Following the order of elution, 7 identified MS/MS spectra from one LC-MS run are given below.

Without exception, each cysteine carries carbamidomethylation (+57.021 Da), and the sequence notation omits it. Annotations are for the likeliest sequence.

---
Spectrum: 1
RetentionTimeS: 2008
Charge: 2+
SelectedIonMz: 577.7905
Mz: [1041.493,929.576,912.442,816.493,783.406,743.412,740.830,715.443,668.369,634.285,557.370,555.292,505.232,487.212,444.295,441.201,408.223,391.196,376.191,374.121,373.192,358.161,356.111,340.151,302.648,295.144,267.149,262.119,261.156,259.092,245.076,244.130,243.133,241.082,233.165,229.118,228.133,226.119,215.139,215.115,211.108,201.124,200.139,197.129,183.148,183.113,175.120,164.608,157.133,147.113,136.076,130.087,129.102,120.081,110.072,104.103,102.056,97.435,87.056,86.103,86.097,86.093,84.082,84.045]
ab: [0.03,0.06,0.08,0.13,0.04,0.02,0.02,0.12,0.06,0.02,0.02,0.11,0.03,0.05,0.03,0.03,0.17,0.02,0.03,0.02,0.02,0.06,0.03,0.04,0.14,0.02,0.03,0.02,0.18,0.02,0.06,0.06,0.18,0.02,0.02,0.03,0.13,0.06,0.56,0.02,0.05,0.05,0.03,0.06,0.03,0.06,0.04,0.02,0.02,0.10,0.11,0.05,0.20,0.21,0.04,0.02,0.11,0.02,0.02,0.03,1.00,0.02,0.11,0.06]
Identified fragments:
* 147.113 = y1
* 261.156 = y2
* 408.223 = y3
* 555.292 = y4
* 668.369 = y5
* 783.406 = y6
* 912.442 = y7
* 1041.493 = y8
* 243.133 = b2
* 487.212 = b4
* 129.102 = y1-H2O
* 130.087 = y1-NH3
* 244.130 = y2-NH3
* 391.196 = y3-NH3
* 215.139 = a2
* 201.124 = DL-CO internal
* 229.118 = DL internal
* 241.082 = EE-H2O internal
* 245.076 = ED internal
* 259.092 = EE internal
* 262.119 = FN internal
* 267.149 = FF-CO internal
* 295.144 = FF internal
* 340.151 = EDL-H2O internal
* 356.111 = EED-H2O internal
* 358.161 = EDL internal
* 374.121 = EED internal
* 505.232 = EDLF internal
* 84.045 = immonium E-H2O
* 84.082 = immonium K-NH3
* 86.097 = immonium L/I
* 87.056 = immonium N
* 102.056 = immonium E
* 120.081 = immonium F
Peptide: LEEDLFFNK
Reliability: 0.99

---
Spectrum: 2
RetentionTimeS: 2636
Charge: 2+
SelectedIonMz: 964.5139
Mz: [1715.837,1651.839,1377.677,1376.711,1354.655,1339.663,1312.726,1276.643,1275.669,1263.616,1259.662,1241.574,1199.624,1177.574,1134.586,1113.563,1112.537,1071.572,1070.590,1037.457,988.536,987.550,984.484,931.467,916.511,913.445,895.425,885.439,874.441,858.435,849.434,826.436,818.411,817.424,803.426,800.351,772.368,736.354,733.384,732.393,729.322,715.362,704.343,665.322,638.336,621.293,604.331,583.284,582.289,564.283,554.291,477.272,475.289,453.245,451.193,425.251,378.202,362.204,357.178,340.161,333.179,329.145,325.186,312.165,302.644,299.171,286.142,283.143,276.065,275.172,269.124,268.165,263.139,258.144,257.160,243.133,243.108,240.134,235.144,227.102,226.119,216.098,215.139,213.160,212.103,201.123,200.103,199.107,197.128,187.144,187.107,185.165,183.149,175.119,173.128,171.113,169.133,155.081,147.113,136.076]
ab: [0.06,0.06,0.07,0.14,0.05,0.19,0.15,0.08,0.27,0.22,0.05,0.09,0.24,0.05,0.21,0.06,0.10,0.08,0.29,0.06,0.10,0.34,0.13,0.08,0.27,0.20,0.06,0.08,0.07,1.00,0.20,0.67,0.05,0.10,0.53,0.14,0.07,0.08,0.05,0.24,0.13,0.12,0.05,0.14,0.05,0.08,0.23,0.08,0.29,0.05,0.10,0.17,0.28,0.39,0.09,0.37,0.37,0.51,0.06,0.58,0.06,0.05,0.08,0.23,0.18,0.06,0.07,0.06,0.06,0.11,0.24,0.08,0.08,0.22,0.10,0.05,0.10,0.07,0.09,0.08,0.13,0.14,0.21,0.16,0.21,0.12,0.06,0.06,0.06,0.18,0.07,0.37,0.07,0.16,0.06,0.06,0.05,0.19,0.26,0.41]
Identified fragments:
* 147.113 = y1
* 275.172 = y2
* 362.204 = y3
* 475.289 = y4
* 604.331 = y5
* 732.393 = y6
* 803.426 = y7
* 916.511 = y8
* 987.550 = y9
* 1134.586 = y10
* 1263.616 = y11
* 1376.711 = y12
* 858.435 = y17²⁺
* 213.160 = b2
* 257.160 = y2-H2O
* 258.144 = y2-NH3
* 715.362 = y6-NH3
* 1070.590 = y10-CH4SO
* 1199.624 = y11-CH4SO
* 826.436 = y17-CH4SO²⁺
* 849.434 = y17-H2O²⁺
* 185.165 = a2
* 212.103 = PGG internal
* 243.108 = GGGA internal
* 269.124 = PGGG internal
* 299.171 = GGAL internal
* 329.145 = AQE internal
* 340.161 = PGGGA internal
* 453.245 = PGGGAL internal
Peptide: LVPGGGALEM[Oxidation]ALAQELSQK
Reliability: 0.99

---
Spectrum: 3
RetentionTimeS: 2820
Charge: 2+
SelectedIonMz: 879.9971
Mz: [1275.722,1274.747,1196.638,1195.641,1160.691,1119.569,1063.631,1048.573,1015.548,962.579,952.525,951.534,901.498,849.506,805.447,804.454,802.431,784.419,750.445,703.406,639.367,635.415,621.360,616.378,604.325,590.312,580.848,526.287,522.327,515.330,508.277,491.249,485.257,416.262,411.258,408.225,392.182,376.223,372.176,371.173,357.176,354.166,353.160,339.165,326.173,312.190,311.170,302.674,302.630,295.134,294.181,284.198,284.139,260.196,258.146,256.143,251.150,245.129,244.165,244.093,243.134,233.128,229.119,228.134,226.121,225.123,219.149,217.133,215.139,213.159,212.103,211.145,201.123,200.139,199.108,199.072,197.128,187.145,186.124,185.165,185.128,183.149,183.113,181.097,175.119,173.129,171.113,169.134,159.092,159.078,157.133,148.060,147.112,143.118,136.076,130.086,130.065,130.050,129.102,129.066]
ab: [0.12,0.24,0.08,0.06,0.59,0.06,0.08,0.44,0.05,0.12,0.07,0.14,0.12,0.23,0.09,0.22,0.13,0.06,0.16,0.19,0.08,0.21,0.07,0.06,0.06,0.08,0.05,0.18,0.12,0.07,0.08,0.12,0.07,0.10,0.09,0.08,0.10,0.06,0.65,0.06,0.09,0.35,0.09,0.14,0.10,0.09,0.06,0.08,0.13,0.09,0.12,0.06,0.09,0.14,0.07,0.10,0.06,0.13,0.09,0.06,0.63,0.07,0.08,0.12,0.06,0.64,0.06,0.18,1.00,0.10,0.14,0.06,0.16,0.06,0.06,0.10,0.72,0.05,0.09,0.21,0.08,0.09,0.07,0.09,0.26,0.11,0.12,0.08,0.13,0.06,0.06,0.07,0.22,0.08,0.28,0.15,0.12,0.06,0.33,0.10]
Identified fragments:
* 147.112 = y1
* 260.196 = y2
* 522.327 = y4
* 635.415 = y5
* 750.445 = y6
* 849.506 = y7
* 962.579 = y8
* 1063.631 = y9
* 1160.691 = y10
* 580.848 = y10²⁺
* 1274.747 = y11
* 243.134 = b2
* 372.176 = b3
* 485.257 = b4
* 129.102 = y1-H2O
* 130.086 = y1-NH3
* 225.123 = b2-H2O
* 354.166 = b3-H2O
* 215.139 = a2
* 294.181 = PTI-H2O internal
* 312.190 = PTI internal
* 339.165 = EIN-H2O internal
* 357.176 = EIN internal
* 376.223 = LYV internal
* 392.182 = DLY internal
* 411.258 = PTIV internal
* 491.249 = VDLY internal
* 526.287 = PTIVD internal
* 639.367 = PTIVDL internal
* 136.076 = immonium Y
Peptide: EIEINPTIVDLYVLK
Reliability: 0.99

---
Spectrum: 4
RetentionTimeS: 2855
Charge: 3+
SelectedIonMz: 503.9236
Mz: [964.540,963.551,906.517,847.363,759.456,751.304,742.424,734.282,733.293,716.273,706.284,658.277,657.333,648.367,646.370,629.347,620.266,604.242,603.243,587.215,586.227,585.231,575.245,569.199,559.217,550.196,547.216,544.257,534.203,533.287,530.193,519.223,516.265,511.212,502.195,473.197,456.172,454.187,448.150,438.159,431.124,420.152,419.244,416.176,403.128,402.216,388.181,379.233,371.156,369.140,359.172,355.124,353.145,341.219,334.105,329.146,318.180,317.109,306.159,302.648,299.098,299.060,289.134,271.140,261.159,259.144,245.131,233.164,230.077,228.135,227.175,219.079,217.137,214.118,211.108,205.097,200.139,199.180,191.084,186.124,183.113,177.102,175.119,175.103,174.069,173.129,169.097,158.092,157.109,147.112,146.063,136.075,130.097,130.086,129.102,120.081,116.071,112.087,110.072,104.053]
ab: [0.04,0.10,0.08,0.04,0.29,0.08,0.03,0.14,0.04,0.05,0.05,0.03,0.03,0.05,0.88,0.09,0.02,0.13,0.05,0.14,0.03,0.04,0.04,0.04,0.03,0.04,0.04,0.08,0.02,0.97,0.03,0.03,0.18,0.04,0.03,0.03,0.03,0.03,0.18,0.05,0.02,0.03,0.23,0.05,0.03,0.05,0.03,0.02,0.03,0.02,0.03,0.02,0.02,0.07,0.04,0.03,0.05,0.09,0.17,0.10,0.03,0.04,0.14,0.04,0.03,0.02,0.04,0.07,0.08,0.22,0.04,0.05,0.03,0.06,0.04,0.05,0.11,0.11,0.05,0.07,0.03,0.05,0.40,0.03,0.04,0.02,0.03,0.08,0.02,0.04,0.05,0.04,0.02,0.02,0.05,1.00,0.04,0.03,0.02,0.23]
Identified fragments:
* 175.119 = y1
* 306.159 = y2
* 419.244 = y3
* 533.287 = y4
* 646.370 = y5
* 759.456 = y6
* 906.517 = y7
* 963.551 = y8
* 219.079 = b2
* 334.105 = b3
* 448.150 = b4
* 547.216 = b5
* 604.242 = b6
* 751.304 = b7
* 157.109 = y1-H2O
* 158.092 = y1-NH3
* 289.134 = y2-NH3
* 402.216 = y3-NH3
* 516.265 = y4-NH3
* 629.347 = y5-NH3
* 742.424 = y6-NH3
* 431.124 = b4-NH3
* 530.193 = b5-NH3
* 586.227 = b6-H2O
* 587.215 = b6-NH3
* 733.293 = b7-H2O
* 734.282 = b7-NH3
* 847.363 = b8-NH3
* 191.084 = a2
* 420.152 = a4
* 519.223 = a5
* 177.102 = GF-CO internal
* 186.124 = NV-CO internal
* 199.180 = LL-CO internal
* 200.139 = LN-CO internal
* 205.097 = GF internal
* 214.118 = NV internal
* 217.137 = LM-CO internal
* 227.175 = LL internal
* 228.135 = LN internal
* 230.077 = DN internal
* 233.164 = FL-CO internal
* 245.131 = LM internal
* 261.159 = FL internal
* 271.140 = NVG internal
* 299.098 = SDN-H2O internal
* 317.109 = SDN internal
* 318.180 = GFL internal
* 329.146 = DNV internal
* 341.219 = LLN internal
* 359.172 = NLM internal
* 416.176 = SDNV internal
* 104.053 = immonium M
* 112.087 = immonium R-NH3
* 120.081 = immonium F
Peptide: MSDNVGFLLNLMR
Reliability: 0.99

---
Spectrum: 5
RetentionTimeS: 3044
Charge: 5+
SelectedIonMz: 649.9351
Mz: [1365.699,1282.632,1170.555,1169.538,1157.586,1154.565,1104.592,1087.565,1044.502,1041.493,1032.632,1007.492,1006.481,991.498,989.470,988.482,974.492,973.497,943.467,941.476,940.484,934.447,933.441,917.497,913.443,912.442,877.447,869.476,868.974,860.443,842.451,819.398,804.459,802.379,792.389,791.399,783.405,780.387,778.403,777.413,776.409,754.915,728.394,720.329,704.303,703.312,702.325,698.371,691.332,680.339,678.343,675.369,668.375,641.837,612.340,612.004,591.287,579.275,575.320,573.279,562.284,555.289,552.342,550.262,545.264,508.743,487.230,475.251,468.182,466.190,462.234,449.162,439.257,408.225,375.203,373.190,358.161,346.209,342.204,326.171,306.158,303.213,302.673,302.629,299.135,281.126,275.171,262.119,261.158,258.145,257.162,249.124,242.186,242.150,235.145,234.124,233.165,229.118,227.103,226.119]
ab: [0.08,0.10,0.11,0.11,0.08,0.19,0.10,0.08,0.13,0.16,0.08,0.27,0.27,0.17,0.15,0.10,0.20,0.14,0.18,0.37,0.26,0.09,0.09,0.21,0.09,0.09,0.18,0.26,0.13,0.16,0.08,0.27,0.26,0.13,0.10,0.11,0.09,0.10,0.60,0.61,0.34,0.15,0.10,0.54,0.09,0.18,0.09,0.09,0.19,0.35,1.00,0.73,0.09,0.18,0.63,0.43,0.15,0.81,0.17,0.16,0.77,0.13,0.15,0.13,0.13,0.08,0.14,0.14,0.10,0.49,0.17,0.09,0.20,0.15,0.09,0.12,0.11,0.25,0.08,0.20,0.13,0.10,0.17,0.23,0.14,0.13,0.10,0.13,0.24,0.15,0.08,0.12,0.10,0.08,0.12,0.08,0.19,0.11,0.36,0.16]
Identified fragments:
* 275.171 = y2
* 346.209 = y3
* 475.251 = y4
* 562.284 = y5
* 675.369 = y6
* 776.409 = y7
* 991.498 = y9
* 1104.592 = y10
* 1365.699 = y12
* 591.287 = b5
* 720.329 = b6
* 819.398 = b7
* 933.441 = b8
* 257.162 = y2-H2O
* 258.145 = y2-NH3
* 545.264 = y5-NH3
* 860.443 = y8-NH3
* 973.497 = y9-H2O
* 974.492 = y9-NH3
* 1087.565 = y10-NH3
* 226.119 = b2-NH3
* 373.190 = b3-NH3
* 487.230 = b4-NH3
* 573.279 = b5-H2O
* 702.325 = b6-H2O
* 703.312 = b6-NH3
* 802.379 = b7-NH3
* 508.743 = b9-H2O²⁺
* 989.470 = b17-NH3²⁺
* 791.399 = a7
* 358.161 = IED internal
* 375.203 = NFL internal
* 934.447 = b8 13C
Peptide: KNFNSEVNTTFIEDLKNFLNTTLSEAQK
Reliability: 0.99
Probably co-isolated: YGIQITDSQYVVLCMR (3+), giving y2 306.158, b4 462.234, y3 466.190, b5 575.320, y4 579.275, y5 678.343, y6 777.413, b9 1006.481, b10 1169.538

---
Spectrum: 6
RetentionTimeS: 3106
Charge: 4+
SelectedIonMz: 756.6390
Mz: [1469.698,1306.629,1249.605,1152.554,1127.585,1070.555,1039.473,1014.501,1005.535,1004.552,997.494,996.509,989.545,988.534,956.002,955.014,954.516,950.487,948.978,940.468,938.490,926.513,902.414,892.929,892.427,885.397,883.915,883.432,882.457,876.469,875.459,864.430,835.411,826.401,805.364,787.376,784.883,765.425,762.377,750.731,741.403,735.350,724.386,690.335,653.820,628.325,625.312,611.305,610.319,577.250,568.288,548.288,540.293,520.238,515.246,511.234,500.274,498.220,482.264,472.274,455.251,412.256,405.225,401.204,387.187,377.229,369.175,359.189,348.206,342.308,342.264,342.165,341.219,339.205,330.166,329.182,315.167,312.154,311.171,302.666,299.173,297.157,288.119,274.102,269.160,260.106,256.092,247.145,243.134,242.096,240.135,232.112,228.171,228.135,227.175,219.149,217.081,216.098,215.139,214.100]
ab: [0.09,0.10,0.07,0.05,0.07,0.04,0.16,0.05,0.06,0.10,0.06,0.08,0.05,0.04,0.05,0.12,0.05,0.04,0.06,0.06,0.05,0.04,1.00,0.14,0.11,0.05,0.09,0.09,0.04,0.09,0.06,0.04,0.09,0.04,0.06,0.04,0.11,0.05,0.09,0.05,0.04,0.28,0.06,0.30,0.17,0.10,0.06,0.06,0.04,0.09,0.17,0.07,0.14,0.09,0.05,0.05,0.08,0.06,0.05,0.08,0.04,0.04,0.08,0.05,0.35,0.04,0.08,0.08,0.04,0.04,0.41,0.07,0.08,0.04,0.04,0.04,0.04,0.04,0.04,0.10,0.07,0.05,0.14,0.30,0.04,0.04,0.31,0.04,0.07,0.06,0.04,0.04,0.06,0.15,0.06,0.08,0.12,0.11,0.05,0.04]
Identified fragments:
* 520.238 = y4
* 577.250 = y5
* 690.335 = y6
* 805.364 = y7
* 902.414 = y8
* 1039.473 = y9
* 1152.554 = y10
* 1249.605 = y11
* 625.312 = y11²⁺
* 1306.629 = y12
* 653.820 = y12²⁺
* 1469.698 = y13
* 735.350 = y13²⁺
* 784.883 = y14²⁺
* 835.411 = y15²⁺
* 892.427 = y16²⁺
* 948.978 = y17²⁺
* 274.102 = b3
* 387.187 = b4
* 500.274 = b5
* 787.376 = b8
* 1014.501 = b10
* 1127.585 = b11
* 885.397 = y8-NH3
* 511.234 = y9-H2O²⁺
* 826.401 = y15-H2O²⁺
* 883.432 = y16-H2O²⁺
* 883.915 = y16-NH3²⁺
* 940.468 = y17-NH3²⁺
* 256.092 = b3-H2O
* 369.175 = b4-H2O
* 482.264 = b5-H2O
* 882.457 = b9-H2O
* 996.509 = b10-H2O
* 997.494 = b10-NH3
* 359.189 = a4
* 472.274 = a5
* 215.139 = EL-CO internal
* 216.098 = NT internal
* 217.081 = SE internal
* 227.175 = LI internal
* 228.135 = LN internal
* 243.134 = EL internal
* 288.119 = SEA internal
* 297.157 = NTV-H2O internal
* 299.173 = ALN internal
* 311.171 = LNT-H2O internal
* 312.154 = SEL-H2O internal
* 315.167 = NTV internal
* 329.182 = LNT internal
* 330.166 = SEL internal
* 341.219 = LNL internal
* 401.204 = ISEA internal
* 405.225 = GPLH internal
* 412.256 = ALNL internal
* 892.929 = y16²⁺ 13C
Peptide: GSELISEALNLLNTVYGPLHPDIGACNR
Reliability: 0.99

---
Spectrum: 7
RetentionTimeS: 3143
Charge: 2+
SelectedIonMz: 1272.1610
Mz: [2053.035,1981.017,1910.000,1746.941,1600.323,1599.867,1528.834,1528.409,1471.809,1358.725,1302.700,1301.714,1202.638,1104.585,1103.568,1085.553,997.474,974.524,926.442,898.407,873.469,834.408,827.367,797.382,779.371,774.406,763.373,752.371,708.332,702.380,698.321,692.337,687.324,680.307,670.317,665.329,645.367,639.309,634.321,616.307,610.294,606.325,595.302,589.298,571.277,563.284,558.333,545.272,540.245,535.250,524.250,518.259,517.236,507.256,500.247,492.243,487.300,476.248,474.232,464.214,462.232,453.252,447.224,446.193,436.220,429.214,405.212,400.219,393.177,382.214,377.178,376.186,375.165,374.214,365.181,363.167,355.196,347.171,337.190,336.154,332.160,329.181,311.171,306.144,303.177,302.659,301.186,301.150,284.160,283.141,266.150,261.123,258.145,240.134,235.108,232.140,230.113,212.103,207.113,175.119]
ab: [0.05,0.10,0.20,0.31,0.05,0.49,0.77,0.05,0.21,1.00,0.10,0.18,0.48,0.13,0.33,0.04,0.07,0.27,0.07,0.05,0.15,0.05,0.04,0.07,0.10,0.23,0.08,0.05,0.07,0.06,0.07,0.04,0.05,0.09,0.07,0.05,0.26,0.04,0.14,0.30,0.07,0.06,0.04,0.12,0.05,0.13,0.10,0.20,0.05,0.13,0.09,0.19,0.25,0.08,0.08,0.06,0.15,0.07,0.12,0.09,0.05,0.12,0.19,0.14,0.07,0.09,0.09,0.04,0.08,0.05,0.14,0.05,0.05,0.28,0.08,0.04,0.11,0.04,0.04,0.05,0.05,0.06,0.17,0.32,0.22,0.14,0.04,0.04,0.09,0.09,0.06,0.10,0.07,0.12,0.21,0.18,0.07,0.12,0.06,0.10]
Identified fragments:
* 175.119 = y1
* 232.140 = y2
* 303.177 = y3
* 374.214 = y4
* 487.300 = y5
* 558.333 = y6
* 645.367 = y7
* 774.406 = y8
* 974.524 = y10
* 1103.568 = y11
* 1202.638 = y12
* 1301.714 = y13
* 1358.725 = y14
* 1471.809 = y15
* 1528.834 = y16
* 1599.867 = y17
* 1746.941 = y18
* 1910.000 = y19
* 258.145 = b3
* 329.181 = b4
* 492.243 = b5
* 563.284 = b6
* 634.321 = b7
* 797.382 = b8
* 1085.553 = y11-H2O
* 240.134 = b3-H2O
* 311.171 = b4-H2O
* 474.232 = b5-H2O
* 545.272 = b6-H2O
* 616.307 = b7-H2O
* 779.371 = b8-H2O
* 926.442 = b9-H2O
* 997.474 = b10-H2O
* 301.186 = a4
* 606.325 = a7
* 207.113 = AY-CO internal
* 212.103 = GTA-H2O internal
* 230.113 = GTA internal
* 235.108 = AY internal
* 306.144 = AYA internal
* 336.154 = TAY internal
* 393.177 = GTAY internal
Peptide: VGTAYAAYFAGLGVVETVESALAAGR
Reliability: 0.99

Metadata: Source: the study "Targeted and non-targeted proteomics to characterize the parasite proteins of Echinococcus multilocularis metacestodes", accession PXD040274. This sample is of Echinococcus multilocularis origin. The proteins were cleaved with trypsin. Fragmentation type: HCD.